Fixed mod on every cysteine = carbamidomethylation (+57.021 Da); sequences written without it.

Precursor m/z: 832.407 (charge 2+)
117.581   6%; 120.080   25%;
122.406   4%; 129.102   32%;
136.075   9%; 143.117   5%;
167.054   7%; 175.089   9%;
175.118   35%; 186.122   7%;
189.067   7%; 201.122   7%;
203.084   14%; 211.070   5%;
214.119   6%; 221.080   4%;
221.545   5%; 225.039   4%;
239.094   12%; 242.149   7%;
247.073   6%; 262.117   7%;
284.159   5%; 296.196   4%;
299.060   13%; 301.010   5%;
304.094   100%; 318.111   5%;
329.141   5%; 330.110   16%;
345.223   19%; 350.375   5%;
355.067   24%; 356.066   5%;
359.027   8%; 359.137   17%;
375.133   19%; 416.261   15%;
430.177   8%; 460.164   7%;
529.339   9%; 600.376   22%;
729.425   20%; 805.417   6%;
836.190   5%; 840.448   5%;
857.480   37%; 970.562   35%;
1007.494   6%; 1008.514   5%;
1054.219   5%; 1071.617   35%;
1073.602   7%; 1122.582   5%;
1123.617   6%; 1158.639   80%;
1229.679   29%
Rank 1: MGDMASTLQEALAGIR
Match probability: 0.99
Mods: none | Monoisotopic mass: 1662.8069 Da | Explained intensity: 62% | Bond coverage: 13 of 15 | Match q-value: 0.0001 | From protein: Lipid A export ATP-binding/permease protein MsbA (msbA, A0A0K2GGG4) | Organism: Nitrospira moscoviensis
Peak labels:
175.089,MA-CO internal
175.118,y_1
189.067,b_2
203.084,MA internal
242.149,LQ internal
247.073,DM internal
304.094,b_3
318.111,DMA internal
345.223,y_3
375.133,GDMA internal
416.261,y_4
529.339,y_5
600.376,y_6
729.425,y_7
840.448,y_8-NH3
857.480,y_8
970.562,y_9
1071.617,y_10
1158.639,y_11
1229.679,y_12

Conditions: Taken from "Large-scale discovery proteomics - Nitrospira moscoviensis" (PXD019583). Organism(s): Nitrospira moscoviensis. Recorded for this sample: run type: fraction series; strain: M-1; genome: NZ_CP011801.1; material: cells; medium: NOB mineral salts medium with nitrite; setting: membrane bioreactor, steady state; extract: soluble protein fraction, high pH reversed-phase fractionated; fraction: high pH fraction 7. The proteins underwent trypsin digestion. Run on Q Exactive.